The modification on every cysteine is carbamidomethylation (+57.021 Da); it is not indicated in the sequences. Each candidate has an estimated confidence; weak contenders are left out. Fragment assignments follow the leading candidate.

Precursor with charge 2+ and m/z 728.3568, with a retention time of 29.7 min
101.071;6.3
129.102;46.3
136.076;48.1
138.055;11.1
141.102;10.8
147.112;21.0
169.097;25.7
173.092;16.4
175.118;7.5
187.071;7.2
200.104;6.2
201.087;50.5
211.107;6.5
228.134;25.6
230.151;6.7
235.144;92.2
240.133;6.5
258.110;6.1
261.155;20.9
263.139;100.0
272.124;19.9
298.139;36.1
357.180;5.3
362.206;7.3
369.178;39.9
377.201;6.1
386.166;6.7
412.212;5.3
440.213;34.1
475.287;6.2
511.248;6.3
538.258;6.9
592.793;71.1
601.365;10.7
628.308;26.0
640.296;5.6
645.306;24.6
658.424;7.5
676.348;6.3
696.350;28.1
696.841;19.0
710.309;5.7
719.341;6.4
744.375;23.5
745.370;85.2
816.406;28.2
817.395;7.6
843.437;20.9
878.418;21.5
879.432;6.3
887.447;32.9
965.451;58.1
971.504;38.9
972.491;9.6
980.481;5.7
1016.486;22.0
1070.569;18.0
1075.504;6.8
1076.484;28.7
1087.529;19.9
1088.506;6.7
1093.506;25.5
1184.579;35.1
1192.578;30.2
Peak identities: 377.201 y3 +TKE, 745.370 y7, 816.406 y8 +A, 887.447 y9 +A, 1016.486 y10 +E, 1087.529 y11 +A, 1184.579 y12 +P, 592.793 y12^2, 628.308 y13^2 +A, 201.087 b2 +AE, 272.124 b3 +A, 369.178 b4 +P, 440.213 b5 +A, 640.296 b7 +EA, 879.432 b10 +APA, 173.092 a2, 719.341 p-18^2, 240.133 APA internal, 298.139 EAP internal
Top candidate: AEAPAEAAPAAETKE, very likely, 90%
PTMs: none | Elemental formula: C61H98N16O25 | Cleavages seen: 9 of 14 | Neutral mass: 1454.699 Da

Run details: The digestion used trypsin.